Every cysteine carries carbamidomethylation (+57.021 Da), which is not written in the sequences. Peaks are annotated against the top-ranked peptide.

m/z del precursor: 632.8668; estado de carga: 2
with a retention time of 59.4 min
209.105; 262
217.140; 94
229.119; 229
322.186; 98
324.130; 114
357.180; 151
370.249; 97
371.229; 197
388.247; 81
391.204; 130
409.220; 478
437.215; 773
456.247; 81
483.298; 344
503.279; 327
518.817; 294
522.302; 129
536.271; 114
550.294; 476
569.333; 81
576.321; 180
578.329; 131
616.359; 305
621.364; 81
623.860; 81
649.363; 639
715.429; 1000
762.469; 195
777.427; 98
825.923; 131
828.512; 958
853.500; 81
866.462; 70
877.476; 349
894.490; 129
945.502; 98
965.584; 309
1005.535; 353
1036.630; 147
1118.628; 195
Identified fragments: {"internal-AH": 209.105, "b2+": 229.119, "internal-AHL": 322.186, "internal-DAH": 324.130, "y3-NH3+": 371.229, "a4+": 409.220, "b4+": 437.215, "internal-VLDQ": 456.247, "y8++": 483.298, "y4+": 503.279, "y9++": 518.817, "a5+": 522.302, "b5+": 550.294, "y10++": 576.321, "y5+": 616.359, "p-H2O++": 623.860, "b6+": 649.363, "y6+": 715.429, "y7+": 828.512, "b8+": 877.476, "y8+": 965.584, "b9+": 1005.535, "y9+": 1036.630, "b10+": 1118.628}
Match: LDAHLVLDQLK
Est. probability: 0.99
Lower-ranked matches: n/a
PTMs: none; Error: +0.3 ppm; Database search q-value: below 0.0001; Order not shown by the fragments: none

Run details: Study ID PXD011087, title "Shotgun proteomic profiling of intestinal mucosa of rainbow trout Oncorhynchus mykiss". Taxonomy: Oncorhynchus mykiss. Digested with trypsin. Acquisition was done on TripleTOF 5600.